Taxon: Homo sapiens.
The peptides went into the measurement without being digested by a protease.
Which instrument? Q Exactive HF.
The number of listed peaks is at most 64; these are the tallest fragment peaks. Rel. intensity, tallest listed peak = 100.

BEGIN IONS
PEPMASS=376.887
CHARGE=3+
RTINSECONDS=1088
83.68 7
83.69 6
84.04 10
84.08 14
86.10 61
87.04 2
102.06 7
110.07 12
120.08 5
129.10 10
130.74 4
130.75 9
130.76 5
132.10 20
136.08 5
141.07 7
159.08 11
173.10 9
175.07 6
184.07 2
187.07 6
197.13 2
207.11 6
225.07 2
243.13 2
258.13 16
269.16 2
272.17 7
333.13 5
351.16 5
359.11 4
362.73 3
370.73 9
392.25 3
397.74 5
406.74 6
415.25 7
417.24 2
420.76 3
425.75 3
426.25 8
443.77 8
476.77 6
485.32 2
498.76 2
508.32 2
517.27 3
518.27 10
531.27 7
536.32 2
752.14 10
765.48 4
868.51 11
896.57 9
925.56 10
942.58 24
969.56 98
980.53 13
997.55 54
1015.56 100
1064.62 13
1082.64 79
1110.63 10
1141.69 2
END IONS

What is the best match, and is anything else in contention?
GELRRKQEL (99%)

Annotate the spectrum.
y1 132.10; y6++ 415.25; y7 942.58; y8++ 536.32; b2 187.07; b6++ 370.73; b7 868.51; b8 997.55; y2-H2O 243.13; y6-NH3++ 406.74; y7-NH3 925.56; b7-H2O++ 425.75; b7-NH3++ 426.25; b8-NH3 980.53; a2 159.08; a8 969.56; immonium E-H2O 84.04; immonium K-NH3 84.08; immonium L/I 86.10; immonium E 102.06

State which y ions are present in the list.
y1, y6, y7 and y8.

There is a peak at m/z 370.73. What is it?
The signal at m/z 370.73 is annotated b6++: the first 6 residues (GELRRK), charge 2+.